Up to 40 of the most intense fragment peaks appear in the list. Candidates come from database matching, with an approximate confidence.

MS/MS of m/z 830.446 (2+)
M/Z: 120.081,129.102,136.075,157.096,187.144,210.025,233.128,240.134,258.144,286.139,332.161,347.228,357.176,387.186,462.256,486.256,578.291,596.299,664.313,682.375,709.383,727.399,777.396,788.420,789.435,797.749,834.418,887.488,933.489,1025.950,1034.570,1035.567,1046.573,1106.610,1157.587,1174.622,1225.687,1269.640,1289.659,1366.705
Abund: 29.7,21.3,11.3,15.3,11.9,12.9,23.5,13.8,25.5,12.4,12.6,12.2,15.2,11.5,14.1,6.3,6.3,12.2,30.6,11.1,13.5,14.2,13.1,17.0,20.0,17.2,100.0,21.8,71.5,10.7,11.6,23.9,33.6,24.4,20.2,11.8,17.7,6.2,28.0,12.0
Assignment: VGTLDQLVGLSDDLSK
P(correct): 99%
Modified residues: none | Molecular formula: C71H122N18O27 | Cleavages seen: 11 of 15 | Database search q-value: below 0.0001 | Protein match: V-type proton ATPase subunit C (vha-11, Q9XXU9) | Organism: Caenorhabditis elegans
Matched peaks:
a2 129.102
b2 157.096
b3-H2O 240.134
b3 258.144
y3 347.228
int. LDQ 357.176
int. GTLD 387.186
y4 462.256
b5 486.256
b6-H2O 596.299
y6 664.313
b7-H2O 709.383
b7 727.399
y7 777.396
y8 834.418
y9 933.489
y10 1046.573
y11 1174.622
y12 1289.659

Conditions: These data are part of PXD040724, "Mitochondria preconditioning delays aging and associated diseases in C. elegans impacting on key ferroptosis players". The sample was taken from Caenorhabditis elegans. Conditions of this sample: material: whole worms; extract: tryptic digest of worm lysate. Enzyme: trypsin. The mass spectrometer was Q Exactive.